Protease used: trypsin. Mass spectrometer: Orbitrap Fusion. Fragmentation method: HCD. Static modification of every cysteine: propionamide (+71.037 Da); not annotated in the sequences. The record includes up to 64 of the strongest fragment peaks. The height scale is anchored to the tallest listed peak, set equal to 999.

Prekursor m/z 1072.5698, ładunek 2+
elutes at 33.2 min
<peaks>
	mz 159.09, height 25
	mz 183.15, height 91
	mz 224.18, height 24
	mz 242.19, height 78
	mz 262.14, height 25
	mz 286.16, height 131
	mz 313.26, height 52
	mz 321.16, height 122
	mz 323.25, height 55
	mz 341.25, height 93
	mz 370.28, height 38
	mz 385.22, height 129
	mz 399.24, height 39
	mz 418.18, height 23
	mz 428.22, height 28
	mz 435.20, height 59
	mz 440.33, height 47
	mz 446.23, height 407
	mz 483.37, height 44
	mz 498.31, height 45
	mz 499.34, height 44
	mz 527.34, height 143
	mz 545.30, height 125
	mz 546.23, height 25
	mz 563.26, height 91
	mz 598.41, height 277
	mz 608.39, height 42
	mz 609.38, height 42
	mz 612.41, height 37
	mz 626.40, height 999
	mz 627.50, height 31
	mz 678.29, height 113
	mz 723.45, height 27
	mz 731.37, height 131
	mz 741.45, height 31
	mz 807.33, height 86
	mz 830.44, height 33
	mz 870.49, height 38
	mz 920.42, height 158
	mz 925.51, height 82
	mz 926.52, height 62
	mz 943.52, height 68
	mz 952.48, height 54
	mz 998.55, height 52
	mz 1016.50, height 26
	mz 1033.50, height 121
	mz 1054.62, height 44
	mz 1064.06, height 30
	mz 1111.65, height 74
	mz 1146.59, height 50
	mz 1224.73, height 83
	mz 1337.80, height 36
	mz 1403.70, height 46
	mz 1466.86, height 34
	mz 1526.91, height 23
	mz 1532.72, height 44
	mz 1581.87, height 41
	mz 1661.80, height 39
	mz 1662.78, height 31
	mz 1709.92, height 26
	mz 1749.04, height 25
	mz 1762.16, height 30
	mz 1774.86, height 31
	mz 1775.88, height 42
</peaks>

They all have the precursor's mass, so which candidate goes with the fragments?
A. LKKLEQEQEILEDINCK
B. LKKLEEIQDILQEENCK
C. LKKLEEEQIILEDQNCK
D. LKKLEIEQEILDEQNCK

Option C: LKKLEEEQIILEDQNCK.

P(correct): 99%
Fragment annotation: 321.16 y2 | 435.20 y3 | 563.26 y4 | 678.29 y5 | 807.33 y6 | 920.42 y7 | 1033.50 y8 | 1146.59 y9 | 1403.70 y11 | 1532.72 y12 | 1774.86 y14 | 242.19 b2 | 370.28 b3 | 483.37 b4 | 612.41 b5 | 741.45 b6 | 870.49 b7 | 998.55 b8 | 1111.65 b9 | 1224.73 b10 | 1337.80 b11 | 1466.86 b12 | 1581.87 b13 | 1709.92 b14 | 418.18 y3-NH3 | 546.23 y4-NH3 | 224.18 b2-H2O | 723.45 b6-H2O | 1064.06 prec-NH3^2